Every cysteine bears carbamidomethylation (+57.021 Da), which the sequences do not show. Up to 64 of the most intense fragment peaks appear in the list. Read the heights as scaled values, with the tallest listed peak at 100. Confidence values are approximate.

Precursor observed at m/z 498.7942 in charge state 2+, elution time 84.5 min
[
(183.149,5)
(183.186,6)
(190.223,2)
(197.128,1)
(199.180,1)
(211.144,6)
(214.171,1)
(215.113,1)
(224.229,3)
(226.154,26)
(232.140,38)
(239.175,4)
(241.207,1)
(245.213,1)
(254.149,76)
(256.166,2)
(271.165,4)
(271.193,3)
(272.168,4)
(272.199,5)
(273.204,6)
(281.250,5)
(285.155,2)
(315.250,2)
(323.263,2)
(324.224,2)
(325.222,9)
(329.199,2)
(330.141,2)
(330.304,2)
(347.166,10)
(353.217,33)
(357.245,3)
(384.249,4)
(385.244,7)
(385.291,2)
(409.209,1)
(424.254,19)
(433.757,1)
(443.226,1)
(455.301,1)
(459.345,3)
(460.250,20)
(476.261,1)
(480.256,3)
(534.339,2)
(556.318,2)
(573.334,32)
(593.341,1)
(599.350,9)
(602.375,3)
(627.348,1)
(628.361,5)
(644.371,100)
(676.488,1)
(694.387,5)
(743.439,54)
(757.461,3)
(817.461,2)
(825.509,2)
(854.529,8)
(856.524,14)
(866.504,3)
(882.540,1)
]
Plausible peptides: {"(carb)-PLVALLDGR": 0.99}
Chemical formula: C44H77N13O13
Mass error: -2.5 ppm
Fragment annotation:
[
(183.149,5) = n/a
(183.186,6) = n/a
(190.223,2) = n/a
(197.128,1) = n/a
(199.180,1) = n/a
(211.144,6) = n/a
(214.171,1) = n/a
(215.113,1) = y2-NH3
(224.229,3) = n/a
(226.154,26) = a2
(232.140,38) = y2
(239.175,4) = n/a
(241.207,1) = n/a
(245.213,1) = n/a
(254.149,76) = b2
(256.166,2) = n/a
(271.165,4) = n/a
(271.193,3) = n/a
(272.168,4) = n/a
(272.199,5) = n/a
(273.204,6) = n/a
(281.250,5) = n/a
(285.155,2) = n/a
(315.250,2) = n/a
(323.263,2) = n/a
(324.224,2) = n/a
(325.222,9) = a3
(329.199,2) = n/a
(330.141,2) = y3-NH3
(330.304,2) = n/a
(347.166,10) = y3
(353.217,33) = b3
(357.245,3) = n/a
(384.249,4) = n/a
(385.244,7) = n/a
(385.291,2) = n/a
(409.209,1) = n/a
(424.254,19) = b4
(433.757,1) = n/a
(443.226,1) = y4-NH3
(455.301,1) = n/a
(459.345,3) = n/a
(460.250,20) = y4
(476.261,1) = n/a
(480.256,3) = n/a
(534.339,2) = n/a
(556.318,2) = n/a
(573.334,32) = y5
(593.341,1) = n/a
(599.350,9) = n/a
(602.375,3) = n/a
(627.348,1) = y6-NH3
(628.361,5) = n/a
(644.371,100) = y6
(676.488,1) = n/a
(694.387,5) = n/a
(743.439,54) = y7
(757.461,3) = n/a
(817.461,2) = n/a
(825.509,2) = n/a
(854.529,8) = n/a
(856.524,14) = y8
(866.504,3) = n/a
(882.540,1) = n/a
]

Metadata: The biological source of the sample is Homo sapiens. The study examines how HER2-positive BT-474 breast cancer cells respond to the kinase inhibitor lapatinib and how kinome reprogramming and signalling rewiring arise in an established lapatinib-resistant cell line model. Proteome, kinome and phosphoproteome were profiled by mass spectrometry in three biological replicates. Sample details: strain: BT-474; material: cultured breast cancer cells; extract: full proteome, hydrophilic strong anion exchange fractionation; fraction: 7. The peptides come from proteins digested with trypsin. Fragmentation mode: HCD.